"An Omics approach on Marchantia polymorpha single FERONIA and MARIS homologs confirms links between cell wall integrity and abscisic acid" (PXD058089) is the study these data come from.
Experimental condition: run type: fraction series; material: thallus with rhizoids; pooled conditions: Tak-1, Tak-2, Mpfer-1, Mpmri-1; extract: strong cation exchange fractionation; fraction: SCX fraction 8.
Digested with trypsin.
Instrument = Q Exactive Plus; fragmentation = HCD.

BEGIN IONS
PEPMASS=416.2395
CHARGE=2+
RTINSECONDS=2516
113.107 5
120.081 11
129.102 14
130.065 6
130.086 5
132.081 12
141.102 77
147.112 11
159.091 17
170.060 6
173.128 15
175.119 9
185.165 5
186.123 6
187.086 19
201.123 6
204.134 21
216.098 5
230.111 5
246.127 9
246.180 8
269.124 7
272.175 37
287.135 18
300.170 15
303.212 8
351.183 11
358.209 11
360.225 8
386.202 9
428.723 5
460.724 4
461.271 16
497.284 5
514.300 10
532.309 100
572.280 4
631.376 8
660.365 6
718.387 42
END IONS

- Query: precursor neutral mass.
  First m/z − 1.00728, then × 2: 830.464 Da.

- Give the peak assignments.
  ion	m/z
y5	532.309
y6	718.387
a2	272.175
internal ATN	287.135
imm W	159.091
y4	461.271
b2	300.170
y1-H2O	129.102
y1	147.112
y6-NH3^2+	351.183
y5-H2O	514.300
internal ATNV	386.202
y2	246.180
y3	360.225
internal ATN-H2O	269.124
y1-NH3	130.086
internal TN	216.098

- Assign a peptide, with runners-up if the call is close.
  1. LWATNVK, high

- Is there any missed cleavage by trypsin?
  No.

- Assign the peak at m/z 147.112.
  m/z: 147.112 | Ion: y1 | Description: the last residue (K), charge 1+